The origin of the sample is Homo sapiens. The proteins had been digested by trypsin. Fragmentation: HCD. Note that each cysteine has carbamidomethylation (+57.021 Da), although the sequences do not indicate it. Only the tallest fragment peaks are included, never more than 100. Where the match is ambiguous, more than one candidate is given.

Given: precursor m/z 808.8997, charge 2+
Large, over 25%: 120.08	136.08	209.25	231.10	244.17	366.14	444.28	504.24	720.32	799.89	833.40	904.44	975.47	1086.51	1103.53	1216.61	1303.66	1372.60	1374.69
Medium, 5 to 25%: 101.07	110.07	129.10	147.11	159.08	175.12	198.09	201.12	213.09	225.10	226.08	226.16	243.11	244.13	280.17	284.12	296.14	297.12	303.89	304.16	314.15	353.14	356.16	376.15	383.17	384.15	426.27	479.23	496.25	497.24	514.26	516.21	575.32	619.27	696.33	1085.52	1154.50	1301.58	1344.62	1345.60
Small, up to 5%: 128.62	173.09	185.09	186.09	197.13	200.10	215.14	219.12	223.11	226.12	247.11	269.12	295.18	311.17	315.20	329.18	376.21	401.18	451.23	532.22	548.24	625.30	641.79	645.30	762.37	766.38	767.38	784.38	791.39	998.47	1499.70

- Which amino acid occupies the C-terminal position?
  R (arginine).

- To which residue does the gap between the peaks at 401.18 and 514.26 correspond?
  A residue mass of 113.08, that of leucine or isoleucine (L/I), matches the observed gap of 113.08.

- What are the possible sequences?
  QNASLQAAITDAEQ(deam)R
How sure: 0.99

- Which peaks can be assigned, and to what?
  a_1	101.07
int. AS	159.08
y_1	175.12
int. NA	186.09
int. IT-H2O	197.13
int. QA	200.10
int. SL	201.12
int. IT	215.14
b_2-H2O	225.10
b_2-NH3	226.08
b_2	243.11
b_3-H2O	296.14
b_3-NH3	297.12
y_2	304.16
int. SLQ-H2O	311.17
b_3	314.15
int. SLQ	329.18
b_4-H2O	383.17
b_4-NH3	384.15
b_4	401.18
b_5-H2O	496.25
b_5-NH3	497.24
y_4	504.24
b_5	514.26
y_5	619.27
b_6-NH3	625.30
b_7-NH3	696.33
y_6	720.32
b_8-H2O	766.38
b_8-NH3	767.38
precursor-H2O²⁺	799.89
y_7	833.40
y_8	904.44
y_9	975.47
y_10-H2O	1085.52
y_10-NH3	1086.51
y_10	1103.53
y_11	1216.61
y_12	1303.66
y_13	1374.69

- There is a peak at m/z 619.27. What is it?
  Ion y_5 is the peak at m/z 619.27: the last 5 residues (DAEQR), charge 1+.

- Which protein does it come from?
  Keratin, type II cytoskeletal 78 (KRT78, Q8N1N4), residues 349 to 363.

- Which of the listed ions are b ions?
  b2, b3, b4 and b5.

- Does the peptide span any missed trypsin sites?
  There are none.